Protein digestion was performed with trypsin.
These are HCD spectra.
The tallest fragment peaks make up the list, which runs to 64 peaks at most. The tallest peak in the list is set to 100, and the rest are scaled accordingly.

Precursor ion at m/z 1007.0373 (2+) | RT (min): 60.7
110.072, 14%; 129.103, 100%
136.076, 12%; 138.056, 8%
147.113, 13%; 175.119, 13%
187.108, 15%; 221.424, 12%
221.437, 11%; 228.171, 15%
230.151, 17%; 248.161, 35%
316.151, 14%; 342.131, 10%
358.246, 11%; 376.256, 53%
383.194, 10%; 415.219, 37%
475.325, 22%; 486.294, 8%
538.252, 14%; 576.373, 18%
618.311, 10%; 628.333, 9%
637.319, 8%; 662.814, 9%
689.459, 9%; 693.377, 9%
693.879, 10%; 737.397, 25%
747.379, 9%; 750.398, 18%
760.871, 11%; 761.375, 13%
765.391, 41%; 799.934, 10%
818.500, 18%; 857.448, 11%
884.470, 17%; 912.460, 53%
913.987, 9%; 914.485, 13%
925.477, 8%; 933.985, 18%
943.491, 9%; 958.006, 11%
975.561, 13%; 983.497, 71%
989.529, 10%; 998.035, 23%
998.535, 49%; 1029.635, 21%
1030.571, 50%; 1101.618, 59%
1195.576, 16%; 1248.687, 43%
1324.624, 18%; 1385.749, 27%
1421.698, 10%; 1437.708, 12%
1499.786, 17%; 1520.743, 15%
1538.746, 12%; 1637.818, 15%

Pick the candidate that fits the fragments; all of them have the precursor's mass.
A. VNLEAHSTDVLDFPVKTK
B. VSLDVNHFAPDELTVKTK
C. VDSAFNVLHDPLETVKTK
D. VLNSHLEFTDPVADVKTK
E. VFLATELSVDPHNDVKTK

B: VSLDVNHFAPDELTVKTK. For the b and y ions, the match counts are 7 for A, 30 for B, 13 for C, 7 for D and 7 for E.

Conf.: 99%
Peak labels: [(129.103, "y1-H2O"), (983.497, "b9"), (1101.618, "y10"), (912.460, "b8"), (376.256, "y3"), (1030.571, "y9"), (998.535, "precursor-H2O++ M+1"), (1248.687, "y11"), (765.391, "b7"), (415.219, "b4"), (248.161, "y2"), (1385.749, "y12"), (737.397, "a7"), (998.035, "precursor-H2O++"), (475.325, "y4"), (576.373, "y5"), (750.398, "y13++"), (1324.624, "b12"), (818.500, "y7"), (933.985, "b17++"), (1499.786, "y13"), (230.151, "y2-H2O"), (884.470, "a8"), (1195.576, "b11"), (187.108, "b2"), (228.171, "int. VK"), (1637.818, "b15"), (1520.743, "b14-H2O"), (316.151, "int. SLD"), (110.072, "H immonium"), (761.375, "b14-H2O++ M+1"), (147.113, "y1"), (914.485, "y16++ M+1"), (1437.708, "b13"), (1538.746, "b14"), (358.246, "y3-H2O"), (857.448, "y15++"), (760.871, "b14-H2O++"), (342.131, "int. PDE"), (693.879, "y12++ M+1"), (799.934, "y14++"), (693.377, "y12++"), (747.379, "b7-H2O"), (662.814, "b12++"), (628.333, "b6"), (689.459, "y6"), (913.987, "y16++"), (925.477, "b17-NH3++")]